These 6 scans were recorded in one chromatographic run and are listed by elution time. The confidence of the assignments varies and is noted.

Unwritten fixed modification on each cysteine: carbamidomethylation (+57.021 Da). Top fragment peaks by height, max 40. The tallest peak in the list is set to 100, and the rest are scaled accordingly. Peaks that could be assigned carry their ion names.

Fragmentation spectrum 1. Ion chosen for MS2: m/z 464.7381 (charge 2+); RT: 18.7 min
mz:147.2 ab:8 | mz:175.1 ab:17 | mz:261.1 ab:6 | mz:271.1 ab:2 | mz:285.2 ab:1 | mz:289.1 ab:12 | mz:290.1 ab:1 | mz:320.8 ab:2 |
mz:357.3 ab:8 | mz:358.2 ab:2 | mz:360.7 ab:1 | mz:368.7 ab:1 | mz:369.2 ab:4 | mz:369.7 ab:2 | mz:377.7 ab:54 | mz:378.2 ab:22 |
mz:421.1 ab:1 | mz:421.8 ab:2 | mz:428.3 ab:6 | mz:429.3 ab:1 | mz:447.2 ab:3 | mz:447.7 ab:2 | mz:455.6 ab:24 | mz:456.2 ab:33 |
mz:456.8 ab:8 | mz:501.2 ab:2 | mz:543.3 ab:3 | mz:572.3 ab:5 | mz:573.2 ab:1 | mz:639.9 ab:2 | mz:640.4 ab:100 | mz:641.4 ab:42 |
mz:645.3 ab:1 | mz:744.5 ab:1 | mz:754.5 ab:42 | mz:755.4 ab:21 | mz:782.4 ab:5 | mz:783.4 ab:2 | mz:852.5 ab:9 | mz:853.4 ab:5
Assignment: unidentified

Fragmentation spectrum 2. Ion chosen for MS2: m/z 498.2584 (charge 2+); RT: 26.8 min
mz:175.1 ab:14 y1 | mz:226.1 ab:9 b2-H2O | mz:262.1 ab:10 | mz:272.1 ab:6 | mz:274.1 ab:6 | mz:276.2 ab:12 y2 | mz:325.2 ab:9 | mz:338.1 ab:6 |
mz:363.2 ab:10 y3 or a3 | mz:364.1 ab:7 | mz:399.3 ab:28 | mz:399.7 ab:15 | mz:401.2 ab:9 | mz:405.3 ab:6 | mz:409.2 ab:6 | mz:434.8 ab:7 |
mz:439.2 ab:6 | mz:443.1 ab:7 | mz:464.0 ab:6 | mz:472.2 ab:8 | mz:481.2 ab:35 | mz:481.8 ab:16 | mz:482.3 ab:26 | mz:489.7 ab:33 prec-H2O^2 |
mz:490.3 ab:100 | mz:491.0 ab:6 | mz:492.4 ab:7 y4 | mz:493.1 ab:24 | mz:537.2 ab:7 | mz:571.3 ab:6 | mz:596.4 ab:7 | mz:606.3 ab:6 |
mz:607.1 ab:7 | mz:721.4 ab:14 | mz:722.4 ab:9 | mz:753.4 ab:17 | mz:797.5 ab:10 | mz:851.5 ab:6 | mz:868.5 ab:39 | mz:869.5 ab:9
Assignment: KDFIESTR
Assignment confidence: 0.75

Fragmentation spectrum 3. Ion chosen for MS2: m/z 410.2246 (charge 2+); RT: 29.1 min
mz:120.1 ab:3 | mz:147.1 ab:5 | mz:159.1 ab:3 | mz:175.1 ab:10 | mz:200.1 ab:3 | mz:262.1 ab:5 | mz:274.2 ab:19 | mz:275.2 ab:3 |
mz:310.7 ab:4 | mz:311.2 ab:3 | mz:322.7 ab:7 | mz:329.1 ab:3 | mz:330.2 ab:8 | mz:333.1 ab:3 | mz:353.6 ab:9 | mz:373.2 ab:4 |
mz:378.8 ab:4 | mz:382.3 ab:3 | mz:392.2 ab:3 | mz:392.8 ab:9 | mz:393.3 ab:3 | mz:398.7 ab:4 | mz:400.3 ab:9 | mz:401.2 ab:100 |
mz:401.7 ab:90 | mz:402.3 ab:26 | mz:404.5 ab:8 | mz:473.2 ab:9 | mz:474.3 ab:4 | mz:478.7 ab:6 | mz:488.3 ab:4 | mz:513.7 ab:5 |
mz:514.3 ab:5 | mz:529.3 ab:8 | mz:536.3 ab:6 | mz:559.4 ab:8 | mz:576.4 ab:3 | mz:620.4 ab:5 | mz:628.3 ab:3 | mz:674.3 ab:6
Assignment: not identified

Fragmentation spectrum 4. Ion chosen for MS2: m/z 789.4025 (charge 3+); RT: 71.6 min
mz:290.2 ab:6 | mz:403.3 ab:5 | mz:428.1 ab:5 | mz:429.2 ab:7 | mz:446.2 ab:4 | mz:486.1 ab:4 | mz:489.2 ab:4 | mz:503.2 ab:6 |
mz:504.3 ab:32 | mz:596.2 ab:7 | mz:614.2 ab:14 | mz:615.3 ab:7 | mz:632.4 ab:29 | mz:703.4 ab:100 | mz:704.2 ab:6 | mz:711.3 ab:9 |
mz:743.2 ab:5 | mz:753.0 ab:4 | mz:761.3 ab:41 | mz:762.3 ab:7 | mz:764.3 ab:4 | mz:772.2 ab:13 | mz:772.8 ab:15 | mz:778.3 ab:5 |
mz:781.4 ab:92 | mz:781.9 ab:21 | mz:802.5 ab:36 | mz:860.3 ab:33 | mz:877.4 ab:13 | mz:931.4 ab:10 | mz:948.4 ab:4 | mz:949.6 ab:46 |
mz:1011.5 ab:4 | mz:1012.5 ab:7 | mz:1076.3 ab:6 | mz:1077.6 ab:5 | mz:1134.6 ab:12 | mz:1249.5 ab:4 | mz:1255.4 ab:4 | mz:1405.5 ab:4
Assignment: unassigned

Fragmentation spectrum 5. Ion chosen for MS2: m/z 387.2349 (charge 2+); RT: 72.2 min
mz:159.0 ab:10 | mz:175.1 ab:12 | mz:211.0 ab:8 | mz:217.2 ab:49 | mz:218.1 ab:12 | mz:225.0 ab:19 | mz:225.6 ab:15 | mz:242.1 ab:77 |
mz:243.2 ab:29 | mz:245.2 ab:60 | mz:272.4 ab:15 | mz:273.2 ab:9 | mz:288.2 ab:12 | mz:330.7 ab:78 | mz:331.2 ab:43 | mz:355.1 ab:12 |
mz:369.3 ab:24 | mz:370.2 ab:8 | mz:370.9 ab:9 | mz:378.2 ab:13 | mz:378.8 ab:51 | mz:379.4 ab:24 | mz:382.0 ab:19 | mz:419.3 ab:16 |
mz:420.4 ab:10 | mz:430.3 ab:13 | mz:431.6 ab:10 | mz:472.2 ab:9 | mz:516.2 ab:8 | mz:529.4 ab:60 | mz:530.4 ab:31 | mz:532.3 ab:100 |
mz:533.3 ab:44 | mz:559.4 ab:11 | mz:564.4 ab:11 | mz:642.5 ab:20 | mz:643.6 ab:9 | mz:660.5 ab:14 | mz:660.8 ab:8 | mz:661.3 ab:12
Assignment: no confident match

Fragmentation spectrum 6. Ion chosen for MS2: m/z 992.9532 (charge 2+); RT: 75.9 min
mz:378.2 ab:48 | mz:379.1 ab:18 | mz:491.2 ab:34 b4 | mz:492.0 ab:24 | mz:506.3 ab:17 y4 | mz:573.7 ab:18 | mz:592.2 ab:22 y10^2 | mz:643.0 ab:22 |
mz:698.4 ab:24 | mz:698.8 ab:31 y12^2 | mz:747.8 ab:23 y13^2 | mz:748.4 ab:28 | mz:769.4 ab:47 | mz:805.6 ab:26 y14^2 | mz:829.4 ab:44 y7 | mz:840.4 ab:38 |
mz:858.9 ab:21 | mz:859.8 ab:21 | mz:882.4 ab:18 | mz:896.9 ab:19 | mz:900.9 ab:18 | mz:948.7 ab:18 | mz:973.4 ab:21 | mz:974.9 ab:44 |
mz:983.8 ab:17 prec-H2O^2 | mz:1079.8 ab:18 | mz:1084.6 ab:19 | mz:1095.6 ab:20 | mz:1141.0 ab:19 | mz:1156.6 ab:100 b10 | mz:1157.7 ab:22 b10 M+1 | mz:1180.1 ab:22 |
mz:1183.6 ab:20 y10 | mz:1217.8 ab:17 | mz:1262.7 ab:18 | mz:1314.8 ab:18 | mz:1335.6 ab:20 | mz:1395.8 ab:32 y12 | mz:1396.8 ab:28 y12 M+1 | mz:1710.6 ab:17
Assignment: [+42.0106]-AFDDVPDRPTPPETEEK
Assignment confidence: 0.90
Modifications: acetylation on the N-terminus
Chemical formula: C86H129N21O33
Error: -7.2 ppm
Stretches of unproven order: A1-D3, P6-D7, R8-T10, P11-E13, T14-K17

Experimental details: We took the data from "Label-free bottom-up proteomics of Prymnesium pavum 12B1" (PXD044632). Sample species: Prymnesium parvum. Sample details: strain: 12B1; material: lyophilized cell pellet; extract: tryptic peptides (urea/SDS lysate). Digested with trypsin. Fragmentation by CID; spectra measured on Orbitrap Fusion. Fragments were measured at unit resolution, so match them within 0.5 m/z.